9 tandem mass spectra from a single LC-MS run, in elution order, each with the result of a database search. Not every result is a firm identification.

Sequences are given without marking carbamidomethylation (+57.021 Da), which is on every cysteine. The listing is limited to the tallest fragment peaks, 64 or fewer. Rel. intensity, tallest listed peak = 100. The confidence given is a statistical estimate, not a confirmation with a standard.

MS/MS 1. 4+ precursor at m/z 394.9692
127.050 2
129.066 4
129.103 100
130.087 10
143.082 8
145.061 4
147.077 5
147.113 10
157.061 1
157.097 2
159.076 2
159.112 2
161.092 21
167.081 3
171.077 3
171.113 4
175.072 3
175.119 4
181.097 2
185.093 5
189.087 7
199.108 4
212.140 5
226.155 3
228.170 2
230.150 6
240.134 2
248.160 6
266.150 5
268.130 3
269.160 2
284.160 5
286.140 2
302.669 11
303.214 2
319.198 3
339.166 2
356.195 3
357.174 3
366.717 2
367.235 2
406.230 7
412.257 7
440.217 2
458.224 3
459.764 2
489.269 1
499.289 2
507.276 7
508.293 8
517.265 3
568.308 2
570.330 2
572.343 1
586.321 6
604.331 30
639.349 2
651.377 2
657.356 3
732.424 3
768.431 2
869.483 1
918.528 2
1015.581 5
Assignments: y(1) +K at 147.113 | y(2) +T at 248.160 | y(3) +A at 319.198 | y(4) +S at 406.230 | y(5) +T at 507.276 | y(6) +P at 604.331 | y(6) 2+ at 302.669 | y(7) +K at 732.424 | y(7) 2+ at 366.717 | y(9) +SV at 918.528 | y(9) 2+ at 459.764 | y(10) +P at 1015.581 | y(10) 2+ at 508.293 | y(11) 2+ +K at 572.343 | y(13) 2+ +GT at 651.377 | b(2) +TS at 189.087 | b(12) 2+ at 586.321 | y(1)-H2O at 129.103 | y(1)-NH3 at 130.087 | y(2)-H2O at 230.150 | y(5)-H2O at 489.269 | y(10)-H2O 2+ at 499.289 | b(2)-H2O at 171.077 | a(2) at 161.092 | int. SG-H2O at 127.050 | int. SG at 145.061 | int. SS-CO at 147.077 | int. SS-H2O at 157.061 | int. PS-CO at 157.097 | int. GT at 159.076 | int. PS-H2O at 167.081 | int. PT-CO at 171.113 | int. SS at 175.072 | int. PT-H2O at 181.097 | int. PS at 185.093 | int. PT at 199.108 | int. KP at 226.155 | int. VK at 228.170 | int. PSV-H2O at 266.150 | int. PTS-H2O at 268.130 | int. PSV at 284.160 | int. PTS at 286.140 | int. KPSV at 412.257 | int. PTSAT at 458.224
Peptide call: TSSGTKPSVKPTSATK - 0.99
Chemical formula: C66H117N19O25
Explained intensity: 86%
Bond coverage: 12 of 15
Source protein: Zinc finger protein 638 (ZNF638, Q14966)
Residues: 612-627
Organism: Homo sapiens
Precursor neutral mass: 1575.848 Da

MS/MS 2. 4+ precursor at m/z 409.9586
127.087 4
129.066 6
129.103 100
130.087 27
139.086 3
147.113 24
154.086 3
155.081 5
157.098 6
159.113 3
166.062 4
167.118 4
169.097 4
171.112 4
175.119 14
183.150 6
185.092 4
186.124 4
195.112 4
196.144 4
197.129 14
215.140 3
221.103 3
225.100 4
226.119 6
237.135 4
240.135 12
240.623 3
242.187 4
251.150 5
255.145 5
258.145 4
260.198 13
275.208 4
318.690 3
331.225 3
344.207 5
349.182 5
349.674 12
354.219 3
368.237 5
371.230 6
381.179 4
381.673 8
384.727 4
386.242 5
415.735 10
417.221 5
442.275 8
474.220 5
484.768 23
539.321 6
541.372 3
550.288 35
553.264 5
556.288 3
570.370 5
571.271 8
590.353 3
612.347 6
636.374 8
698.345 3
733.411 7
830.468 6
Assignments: y(1) +K at 147.113 | y(2) +I at 260.198 | y(6) at 733.411 | y(7) +P at 830.468 | y(7) 2+ at 415.735 | y(10) 2+ +SGH at 556.288 | y(12) 2+ +M[Oxidation]H at 698.345 | y(12) 4+ at 349.674 | y(1)-H2O at 129.103 | y(1)-NH3 at 130.087 | y(2)-H2O at 242.187 | y(3)-H2O at 371.230
Peptide call: QLM[Oxidation]HSGHPSEKEIK - 0.90
Chemical formula: C69H113N21O23S
Explained intensity: 40%
Bond coverage: 6 of 13
Source protein: Spectrin beta chain, non-erythrocytic 1 (SPTBN1, Q01082)
Residues: 914-927
Organism: Homo sapiens
Precursor neutral mass: 1635.805 Da

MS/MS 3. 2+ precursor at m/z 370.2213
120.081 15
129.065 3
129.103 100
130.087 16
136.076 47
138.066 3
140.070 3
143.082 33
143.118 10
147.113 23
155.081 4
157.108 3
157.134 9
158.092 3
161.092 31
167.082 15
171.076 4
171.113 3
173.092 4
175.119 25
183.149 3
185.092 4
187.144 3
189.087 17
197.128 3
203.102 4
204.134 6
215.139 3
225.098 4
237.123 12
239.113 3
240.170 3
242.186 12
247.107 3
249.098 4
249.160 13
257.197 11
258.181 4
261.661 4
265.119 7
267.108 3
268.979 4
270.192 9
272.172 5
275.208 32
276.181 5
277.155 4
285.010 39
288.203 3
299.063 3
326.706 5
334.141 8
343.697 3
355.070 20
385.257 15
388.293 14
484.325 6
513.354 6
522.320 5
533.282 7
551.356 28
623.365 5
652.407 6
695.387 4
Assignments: y(1) +R at 175.119 | y(1)-H2O at 157.108 | y(1)-NH3 at 158.092
Peptide call: KGGHKGR - 0.40
Precursor neutral mass: 738.428 Da

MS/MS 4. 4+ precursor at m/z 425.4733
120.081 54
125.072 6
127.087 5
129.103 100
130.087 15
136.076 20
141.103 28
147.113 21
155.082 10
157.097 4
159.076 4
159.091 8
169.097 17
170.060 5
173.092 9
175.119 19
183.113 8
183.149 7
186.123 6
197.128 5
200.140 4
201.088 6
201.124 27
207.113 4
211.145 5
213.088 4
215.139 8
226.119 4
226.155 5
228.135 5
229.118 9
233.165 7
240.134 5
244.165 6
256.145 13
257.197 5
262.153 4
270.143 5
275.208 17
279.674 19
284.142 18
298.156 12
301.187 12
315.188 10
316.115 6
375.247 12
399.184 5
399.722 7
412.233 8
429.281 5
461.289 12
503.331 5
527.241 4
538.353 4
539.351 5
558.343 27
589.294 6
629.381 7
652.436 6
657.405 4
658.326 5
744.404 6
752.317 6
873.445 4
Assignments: y(1) +R at 175.119 | y(2) +S at 262.153 | y(8) at 873.445 | b(2) +EA at 201.088 | b(5)-H2O 2+ at 240.134 | a(2) at 173.092 | a(3) at 270.143
Peptide call: EAPAKLESQAGQQVSR - 0.55
Precursor neutral mass: 1697.864 Da

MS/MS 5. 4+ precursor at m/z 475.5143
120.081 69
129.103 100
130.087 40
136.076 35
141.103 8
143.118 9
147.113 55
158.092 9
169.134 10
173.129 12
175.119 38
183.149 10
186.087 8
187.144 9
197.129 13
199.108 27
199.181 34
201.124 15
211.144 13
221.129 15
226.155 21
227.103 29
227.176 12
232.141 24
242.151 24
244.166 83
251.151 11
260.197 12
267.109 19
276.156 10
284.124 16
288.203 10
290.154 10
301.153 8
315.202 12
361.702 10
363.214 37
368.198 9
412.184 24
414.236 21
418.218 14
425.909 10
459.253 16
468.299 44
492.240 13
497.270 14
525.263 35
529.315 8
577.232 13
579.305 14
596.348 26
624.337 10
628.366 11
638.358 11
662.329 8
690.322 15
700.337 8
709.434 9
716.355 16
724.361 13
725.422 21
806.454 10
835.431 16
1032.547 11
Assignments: y(1) +K at 147.113 | y(2) +P at 244.166 | y(6) 3+ at 251.151 | y(12) 2+ at 638.358 | y(12) 3+ at 425.909 | b(2) +LP at 211.144 | b(5) +EGQ at 525.263 | b(6) +V at 624.337 | y(1)-H2O at 129.103 | y(1)-NH3 at 130.087 | y(2)-H2O at 226.155 | a(2) at 183.149 | a(5) at 497.270 | int. GAG at 186.087 | int. AGL at 242.151 | int. PEG at 284.124 | int. PEGQ at 412.184
Peptide call: LPEGQVPEGAGLKEHLPK - 0.90
Chemical formula: C85H139N23O26
Explained intensity: 38%
Bond coverage: 6 of 17
Source protein: Protein AHNAK2 (AHNAK2, Q8IVF2)
Residues: 3706-3723
Organism: Homo sapiens
Precursor neutral mass: 1898.028 Da

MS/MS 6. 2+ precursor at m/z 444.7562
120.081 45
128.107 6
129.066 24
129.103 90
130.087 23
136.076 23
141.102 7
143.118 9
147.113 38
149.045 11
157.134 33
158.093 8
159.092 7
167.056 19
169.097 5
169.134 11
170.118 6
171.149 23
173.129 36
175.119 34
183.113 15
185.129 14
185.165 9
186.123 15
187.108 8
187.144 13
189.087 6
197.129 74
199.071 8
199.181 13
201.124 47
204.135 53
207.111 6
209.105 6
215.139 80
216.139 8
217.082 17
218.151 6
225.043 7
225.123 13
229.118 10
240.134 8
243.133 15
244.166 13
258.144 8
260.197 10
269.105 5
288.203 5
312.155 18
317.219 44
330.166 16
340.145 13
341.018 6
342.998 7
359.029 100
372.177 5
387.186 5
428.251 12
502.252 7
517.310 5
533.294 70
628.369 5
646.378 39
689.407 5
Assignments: y(1) +K at 147.113 | y(2) +G at 204.135 | y(3) +L at 317.219 | y(5) +SE at 533.294 | y(6) +L at 646.378 | b(2) +EI at 243.133 | y(1)-H2O at 129.103 | y(1)-NH3 at 130.087 | y(2)-H2O at 186.123 | y(2)-NH3 at 187.108 | y(4)-H2O at 428.251 | y(5)-H2O 2+ at 258.144 | y(6)-H2O at 628.369 | b(2)-H2O at 225.123 | a(2) at 215.139 | int. LSE-H2O at 312.155 | int. LSE at 330.166 | int. SELG at 387.186
Peptide call: EILSELGK - 0.98
Chemical formula: C39H69N9O14
Explained intensity: 42%
Bond coverage: 5 of 7
Source protein: Stalled ribosome sensor GCN1 (GCN1, Q92616)
Residues: 28-35
Organism: Homo sapiens
Precursor neutral mass: 887.498 Da

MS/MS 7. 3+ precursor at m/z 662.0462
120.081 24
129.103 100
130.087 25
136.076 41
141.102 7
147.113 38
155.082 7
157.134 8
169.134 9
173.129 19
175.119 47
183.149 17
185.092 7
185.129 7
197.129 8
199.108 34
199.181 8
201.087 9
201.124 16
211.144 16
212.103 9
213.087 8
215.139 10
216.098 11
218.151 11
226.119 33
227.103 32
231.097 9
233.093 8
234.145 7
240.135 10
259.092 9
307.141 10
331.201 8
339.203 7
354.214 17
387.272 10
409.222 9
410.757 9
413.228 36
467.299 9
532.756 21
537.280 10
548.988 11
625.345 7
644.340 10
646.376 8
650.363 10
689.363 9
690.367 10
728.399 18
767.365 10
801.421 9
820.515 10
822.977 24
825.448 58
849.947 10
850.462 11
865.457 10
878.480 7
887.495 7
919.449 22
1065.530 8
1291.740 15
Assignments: y(1) +R at 175.119 | y(3) +IV at 387.272 | y(6) +PED at 728.399 | y(7) +P at 825.448 | y(7) 2+ at 413.228 | y(11) at 1291.740 | y(11) 2+ at 646.376 | y(14) 2+ +PQK at 822.977 | y(14) 3+ at 548.988 | y(15) 2+ +E at 887.495 | b(2) +IP at 211.144 | a(2) at 183.149 | int. PQL at 339.203 | int. PQK at 354.214 | int. KPQL at 467.299
Peptide call: IPEPQKPQLKPPEDIVR - 0.90
Chemical formula: C90H150N24O26
Explained intensity: 29%
Bond coverage: 7 of 16
Source protein: Tight junction protein 1 (TJP1, Q07157)
Residues: 1326-1342
Organism: Homo sapiens
Precursor neutral mass: 1983.117 Da

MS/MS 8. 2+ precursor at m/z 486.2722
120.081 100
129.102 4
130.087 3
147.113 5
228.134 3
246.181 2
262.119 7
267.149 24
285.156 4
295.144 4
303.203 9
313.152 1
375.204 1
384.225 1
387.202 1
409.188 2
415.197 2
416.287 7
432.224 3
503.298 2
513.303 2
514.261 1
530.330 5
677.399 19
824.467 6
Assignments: y(1) +K at 147.113 | y(2) +V at 246.181 | y(3) +G at 303.203 | y(4) +L at 416.287 | y(5) +N at 530.330 | y(6) +F at 677.399 | y(7) +F at 824.467 | b(2) +FF at 295.144 | y(1)-H2O at 129.102 | y(1)-NH3 at 130.087 | y(5)-NH3 at 513.303 | a(2) at 267.149 | int. NL at 228.134 | int. FN at 262.119 | int. NLG at 285.156 | int. FNL at 375.204 | int. NLGV at 384.225 | int. FFN at 409.188 | int. FNLG at 432.224 | F immonium at 120.081
Peptide call: FFFNLGVK - 0.99
Chemical formula: C50H70N10O10
Explained intensity: 97%
Bond coverage: 7 of 7
Source protein: OTU domain-containing protein 4 (OTUD4, Q01804)
Residues: 701-708
Organism: Homo sapiens
Precursor neutral mass: 970.530 Da

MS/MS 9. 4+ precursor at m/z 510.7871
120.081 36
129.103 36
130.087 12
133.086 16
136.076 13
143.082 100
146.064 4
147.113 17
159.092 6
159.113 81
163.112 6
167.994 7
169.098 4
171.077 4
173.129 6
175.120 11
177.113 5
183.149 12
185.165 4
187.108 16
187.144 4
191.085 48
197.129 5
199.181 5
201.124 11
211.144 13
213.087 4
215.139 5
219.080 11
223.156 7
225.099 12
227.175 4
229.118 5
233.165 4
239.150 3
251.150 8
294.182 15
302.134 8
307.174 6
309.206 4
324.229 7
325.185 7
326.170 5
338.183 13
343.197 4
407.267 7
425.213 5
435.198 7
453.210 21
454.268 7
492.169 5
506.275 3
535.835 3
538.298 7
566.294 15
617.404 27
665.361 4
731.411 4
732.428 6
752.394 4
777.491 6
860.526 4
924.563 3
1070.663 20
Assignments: y(1) +K at 147.113 | y(2) +F at 294.182 | y(3) +L at 407.267 | y(5) +PL at 617.404 | y(5) 2+ at 309.206 | y(6) +D at 732.428 | y(7) +K at 860.526 | y(9) +PL at 1070.663 | y(9) 2+ at 535.835 | b(2) +SM at 219.080 | y(1)-H2O at 129.103 | y(1)-NH3 at 130.087 | a(2) at 191.085 | int. SVD at 302.134 | int. IPL at 324.229 | int. DPL at 326.170 | int. LSH at 338.183 | int. DLSH at 453.210 | int. PLKD at 454.268 | F immonium at 120.081
Peptide call: SMSVDLSHIPLKDPLLFK - 0.90
Chemical formula: C94H154N22O26S
Explained intensity: 40%
Bond coverage: 8 of 17
Source protein: Bridge-like lipid transfer protein family member 3B (BLTP3B, A0JNW5)
Residues: 933-950
Organism: Homo sapiens
Precursor neutral mass: 2039.119 Da

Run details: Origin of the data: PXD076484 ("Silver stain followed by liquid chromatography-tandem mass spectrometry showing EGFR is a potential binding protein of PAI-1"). Biological source: Homo sapiens. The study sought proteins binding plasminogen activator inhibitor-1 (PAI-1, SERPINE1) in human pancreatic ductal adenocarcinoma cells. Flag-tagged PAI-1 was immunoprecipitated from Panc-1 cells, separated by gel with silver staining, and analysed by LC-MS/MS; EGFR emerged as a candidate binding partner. Conditions of this sample: strain: Panc-1; material: pancreatic ductal adenocarcinoma cells; treatment: pull-down with bait Flag-PAI-1; extract: anti-Flag immunoprecipitate. Digest: trypsin. The spectra come from Q Exactive Plus, and fragmentation was by HCD.